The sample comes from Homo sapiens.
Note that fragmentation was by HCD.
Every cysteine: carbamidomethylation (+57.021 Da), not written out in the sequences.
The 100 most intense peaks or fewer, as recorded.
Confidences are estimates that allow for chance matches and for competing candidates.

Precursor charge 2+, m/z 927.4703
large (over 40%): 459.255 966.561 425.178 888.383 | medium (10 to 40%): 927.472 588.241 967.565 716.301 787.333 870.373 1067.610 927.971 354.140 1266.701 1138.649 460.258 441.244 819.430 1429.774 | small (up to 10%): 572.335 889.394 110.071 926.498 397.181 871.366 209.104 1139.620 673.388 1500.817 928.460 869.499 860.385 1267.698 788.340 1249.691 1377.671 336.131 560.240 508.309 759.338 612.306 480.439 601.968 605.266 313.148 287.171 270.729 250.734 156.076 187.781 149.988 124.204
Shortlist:
1. TDHAYQATPPVTIPGSAK (very strong)
Elemental formula: C82H128N22O27
Calculated mass: 1852.9319 Da
Mass error: -3.2 ppm
Bonds covered: 11 of 17
From protein: Zinc finger protein 704 (ZNF704, Q6ZNC4)
Location: 304-321
Species: Homo sapiens
Measured neutral mass: 1852.926 Da
Ions assigned: imm(H) 110.071 | HA internal 209.104 | y3-H2O 287.171 | PGSA internal 313.148 | b3-H2O 336.131 | b3 354.140 | a4 397.181 | b4 425.178 | y5-H2O 441.244 | y5 459.255 | y5 isotope 460.258 | PPVTI internal 508.309 | y6 572.335 | b5 588.241 | y7 673.388 | b6 716.301 | a7 759.338 | b7 787.333 | b7 isotope 788.340 | y16++ 819.430 | a8 860.385 | y9 869.499 | b8-H2O 870.373 | b8 888.383 | b8 isotope 889.394 | precursor++ 927.472 | precursor++ isotope 927.971 | y10 966.561 | y10 isotope 967.565 | y11 1067.610 | y12 1138.649 | y13-NH3 1249.691 | y13 1266.701 | y13 isotope 1267.698 | b13-H2O 1377.671 | y14 1429.774 | y15 1500.817